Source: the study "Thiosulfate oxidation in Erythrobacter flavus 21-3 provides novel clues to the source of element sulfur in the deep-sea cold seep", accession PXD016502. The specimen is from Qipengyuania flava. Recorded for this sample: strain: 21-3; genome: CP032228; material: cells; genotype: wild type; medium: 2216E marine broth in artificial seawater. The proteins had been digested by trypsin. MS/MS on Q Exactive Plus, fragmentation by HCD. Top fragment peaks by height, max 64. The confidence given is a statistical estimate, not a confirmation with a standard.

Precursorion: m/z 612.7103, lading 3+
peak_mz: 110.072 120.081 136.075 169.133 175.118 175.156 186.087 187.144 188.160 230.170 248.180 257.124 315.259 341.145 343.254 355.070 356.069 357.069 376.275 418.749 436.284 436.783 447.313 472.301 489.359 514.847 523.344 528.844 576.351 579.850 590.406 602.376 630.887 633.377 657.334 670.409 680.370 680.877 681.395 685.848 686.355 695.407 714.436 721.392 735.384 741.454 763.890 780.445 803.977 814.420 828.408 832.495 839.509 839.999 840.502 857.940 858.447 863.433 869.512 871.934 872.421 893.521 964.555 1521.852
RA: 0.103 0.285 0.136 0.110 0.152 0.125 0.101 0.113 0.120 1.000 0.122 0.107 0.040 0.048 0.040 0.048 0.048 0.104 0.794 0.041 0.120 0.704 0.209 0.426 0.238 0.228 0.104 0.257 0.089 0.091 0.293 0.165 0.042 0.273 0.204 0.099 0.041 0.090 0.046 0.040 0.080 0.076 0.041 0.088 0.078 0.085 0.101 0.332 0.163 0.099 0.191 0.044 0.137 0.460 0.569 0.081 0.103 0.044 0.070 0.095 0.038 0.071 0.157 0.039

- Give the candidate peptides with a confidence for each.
  [TMT6plex]-IK[TMT6plex]D[Carbamidomethyl]AIFGEAK[TMT6plex] [90%]

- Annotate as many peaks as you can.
  immonium F at 120.081 | whole tag at 230.170 | a1 at 315.259 | b1 at 343.254 | y1 at 376.275 | b3++ at 436.783 | y2 at 447.313 | b4++ at 472.301 | b5++ at 528.844 | y3 at 576.351 | b6++ at 602.376 | b7++ at 630.887 | y4 at 633.377 | b8++ at 695.407 | K[TMT6plex]D[Carbamidomethyl]AI internal at 714.436 | y5 at 780.445 | y6 at 893.521 | y7 at 964.555

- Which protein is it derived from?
  DUF3597 domain-containing protein (D0Y83_05570, A0A5P6N9U9), residues 7 to 16.

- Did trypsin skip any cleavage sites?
  1 (after K2).

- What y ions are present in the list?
  y1, y2, y3, y4, y5, y6 and y7.

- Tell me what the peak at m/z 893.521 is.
  m/z 893.521 is due to y6, that is, the last 6 residues (IFGEAK), charge 1+.